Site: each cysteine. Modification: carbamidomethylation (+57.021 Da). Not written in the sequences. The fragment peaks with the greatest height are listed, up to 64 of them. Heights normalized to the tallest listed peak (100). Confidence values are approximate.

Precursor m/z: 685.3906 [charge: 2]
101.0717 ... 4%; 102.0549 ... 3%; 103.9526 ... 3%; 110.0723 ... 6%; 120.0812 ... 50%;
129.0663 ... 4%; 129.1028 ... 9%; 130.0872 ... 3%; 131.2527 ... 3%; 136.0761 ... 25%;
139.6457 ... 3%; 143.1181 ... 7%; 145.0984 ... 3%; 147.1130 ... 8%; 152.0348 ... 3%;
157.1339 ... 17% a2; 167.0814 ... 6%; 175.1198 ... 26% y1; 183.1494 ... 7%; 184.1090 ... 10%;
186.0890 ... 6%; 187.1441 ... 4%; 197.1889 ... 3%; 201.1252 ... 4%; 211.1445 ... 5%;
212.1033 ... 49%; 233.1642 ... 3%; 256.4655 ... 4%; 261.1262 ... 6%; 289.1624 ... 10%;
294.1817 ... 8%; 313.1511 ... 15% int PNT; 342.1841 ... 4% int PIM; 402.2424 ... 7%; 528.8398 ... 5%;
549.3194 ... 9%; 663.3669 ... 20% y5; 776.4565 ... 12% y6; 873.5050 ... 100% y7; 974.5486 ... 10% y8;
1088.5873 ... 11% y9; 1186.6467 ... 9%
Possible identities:
#1 ALPNTPIMMLLR, high, 99%
Molecular formula: C61H108N16O15S2; Calculated monoisotopic mass: 1368.7621 Da; Intensity explained: 42%; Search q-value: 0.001; Order not fixed by the main ion series: A1-P3, M8-L11

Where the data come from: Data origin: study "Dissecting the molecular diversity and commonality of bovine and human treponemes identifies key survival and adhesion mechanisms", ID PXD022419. Recorded for this sample: material: cell pellet. Digest: trypsin. Spectra from Q Exactive.